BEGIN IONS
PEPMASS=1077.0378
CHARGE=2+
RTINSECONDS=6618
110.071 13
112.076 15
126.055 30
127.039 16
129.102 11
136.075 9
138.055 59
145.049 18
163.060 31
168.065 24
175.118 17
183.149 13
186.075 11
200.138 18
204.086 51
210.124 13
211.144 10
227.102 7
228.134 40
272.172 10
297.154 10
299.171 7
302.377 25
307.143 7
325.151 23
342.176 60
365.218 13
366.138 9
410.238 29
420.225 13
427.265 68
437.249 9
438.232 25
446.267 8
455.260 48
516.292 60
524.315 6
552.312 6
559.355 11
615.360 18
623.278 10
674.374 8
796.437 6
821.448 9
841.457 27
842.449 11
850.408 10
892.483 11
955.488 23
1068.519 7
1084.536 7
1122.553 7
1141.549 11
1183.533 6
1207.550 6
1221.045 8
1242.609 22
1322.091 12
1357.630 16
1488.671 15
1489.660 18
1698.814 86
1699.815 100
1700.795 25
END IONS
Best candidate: K[Formyl]ANIPIMDTGENPEVPFPR (85%)
Modifications: formylation on K1
Molecular formula: C95H149N25O30S
Theoretical neutral mass: 2152.0623 Da
Intensity explained: 61%
Measured neutral mass: 2152.061 Da
Fragment annotation: 129.10 = a1 | 175.12 = y1 | 183.15 = internal IP-CO | 200.14 = a2 | 210.12 = b2-H2O | 211.14 = internal IP | 227.10 = internal PE | 228.13 = b2 | 272.17 = y2 | 299.17 = internal ANI | 325.15 = b3-NH3 | 342.18 = b3 | 427.27 = a4 | 437.25 = b4-H2O | 438.23 = b4-NH3 | 455.26 = b4 | 516.29 = y4 | 524.32 = a5 | 552.31 = b5 | 615.36 = y5 | 796.44 = b7 | 841.46 = y7 | 842.45 = y7 13C | 1068.52 = precursor-NH3²⁺ | 1084.54 = y9 | 1242.61 = y11 | 1357.63 = y12 | 1488.67 = y13 | 1489.66 = y13 13C | 1698.81 = y15 | 1699.82 = y15 13C | 1700.80 = y15 13C2

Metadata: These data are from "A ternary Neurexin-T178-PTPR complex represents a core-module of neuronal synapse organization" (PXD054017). The study covers Mus musculus and Rattus norvegicus. Experimental condition: material: brain membrane fraction; treatment: none (input membranes); method: Q Exactive HF-X, HCD top25. Protease used: trypsin. The fragmentation method was HCD.